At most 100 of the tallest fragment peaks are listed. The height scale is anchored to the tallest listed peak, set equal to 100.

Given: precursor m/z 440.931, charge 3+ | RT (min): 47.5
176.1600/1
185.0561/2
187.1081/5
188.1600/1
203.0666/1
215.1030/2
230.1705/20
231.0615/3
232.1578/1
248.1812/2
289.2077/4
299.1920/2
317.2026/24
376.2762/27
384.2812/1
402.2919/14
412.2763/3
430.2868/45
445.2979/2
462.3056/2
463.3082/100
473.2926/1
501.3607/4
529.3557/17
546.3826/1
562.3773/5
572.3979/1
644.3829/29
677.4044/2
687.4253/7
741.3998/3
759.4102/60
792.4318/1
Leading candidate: (+229.16)-SIVDDVSK(+229.16) (confidence 99%)
Modified residues: a TMT 6/10/11-plex tag on the N-terminus and a TMT 6/10/11-plex tag on K8; Elemental formula: C52[13C]8H103N11[15N]2O19; Calculated mass: 1319.7702 Da; Bonds covered: 7 of 7; Neutral mass: 1319.771 Da; Order taken from the database: none
Matched peaks:
m/z 187.1081: internal VS
m/z 203.0666: internal DD-CO
m/z 215.1030: internal VD
m/z 230.1705: tag ion
m/z 231.0615: internal DD
m/z 232.1578: y2 2+
m/z 289.2077: a1
m/z 317.2026: b1
m/z 376.2762: y1
m/z 402.2919: a2
m/z 412.2763: b2-H2O
m/z 430.2868: b2
m/z 445.2979: y2-H2O
m/z 463.3082: y2
m/z 501.3607: a3
m/z 529.3557: b3
m/z 562.3773: y3
m/z 644.3829: b4
m/z 677.4044: y4
m/z 741.3998: b5-H2O
m/z 759.4102: b5
m/z 792.4318: y5

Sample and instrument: The sample was obtained from Drosophila melanogaster. Conditions of this sample: run type: fraction series; strain: w1118; material: thorax (skeletal muscle), male; mixed conditions: age 1 week and 8 weeks; fraction: 14. Proteins were proteolysed with trypsin. Mass spectrometer: Orbitrap Fusion. Fragmentation method: HCD.